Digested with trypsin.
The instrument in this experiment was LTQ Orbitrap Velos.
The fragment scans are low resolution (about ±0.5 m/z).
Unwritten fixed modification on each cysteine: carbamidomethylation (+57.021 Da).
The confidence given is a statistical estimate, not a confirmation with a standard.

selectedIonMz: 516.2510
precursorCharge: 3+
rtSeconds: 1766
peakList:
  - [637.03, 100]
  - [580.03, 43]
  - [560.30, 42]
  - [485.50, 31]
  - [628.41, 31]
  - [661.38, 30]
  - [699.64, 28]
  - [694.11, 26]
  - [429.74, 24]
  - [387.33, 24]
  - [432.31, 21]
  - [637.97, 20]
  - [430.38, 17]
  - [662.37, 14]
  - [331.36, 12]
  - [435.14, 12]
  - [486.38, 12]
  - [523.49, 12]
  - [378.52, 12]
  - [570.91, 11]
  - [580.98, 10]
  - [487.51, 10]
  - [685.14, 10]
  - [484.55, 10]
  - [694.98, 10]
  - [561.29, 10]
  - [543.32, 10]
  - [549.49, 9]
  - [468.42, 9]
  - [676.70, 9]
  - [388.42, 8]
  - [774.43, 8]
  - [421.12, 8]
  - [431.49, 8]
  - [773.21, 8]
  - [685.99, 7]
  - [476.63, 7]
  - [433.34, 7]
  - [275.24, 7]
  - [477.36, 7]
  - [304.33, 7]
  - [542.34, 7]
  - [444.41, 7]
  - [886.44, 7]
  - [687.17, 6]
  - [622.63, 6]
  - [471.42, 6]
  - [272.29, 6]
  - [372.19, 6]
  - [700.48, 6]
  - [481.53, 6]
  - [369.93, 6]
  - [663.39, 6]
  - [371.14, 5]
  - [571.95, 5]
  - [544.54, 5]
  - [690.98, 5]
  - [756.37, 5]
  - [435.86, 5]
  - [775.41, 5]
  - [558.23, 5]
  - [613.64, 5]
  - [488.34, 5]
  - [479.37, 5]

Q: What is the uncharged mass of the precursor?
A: 1545.731 Da = 3 × (m/z − 1.00728).

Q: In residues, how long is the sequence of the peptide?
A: Residue count: 12.

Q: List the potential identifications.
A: CNNLRDLTQQER
Assignment confidence: secure

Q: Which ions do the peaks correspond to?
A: [(275.24, "b_2"), (304.33, "y_2"), (331.36, "y_5++"), (387.33, "b_6++"), (432.31, "y_3"), (433.34, "y_3 M+1"), (485.50, "b_8-H2O++"), (523.49, "y_8++"), (542.34, "y_4-H2O"), (543.32, "y_4-NH3"), (549.49, "b_9-H2O++"), (560.30, "y_4"), (561.29, "y_4 M+1"), (580.03, "y_9++"), (637.03, "y_10++"), (661.38, "y_5"), (662.37, "y_5 M+1"), (694.11, "y_11++"), (774.43, "y_6"), (886.44, "b_7")]

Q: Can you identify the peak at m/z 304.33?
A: Ion: y_2. m/z: 304.33. Corresponds to the last 2 residues (ER), charge 1+.

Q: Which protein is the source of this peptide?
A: Ovotransferrin (P02789), residues 39 to 50 (shared; other genes: 2).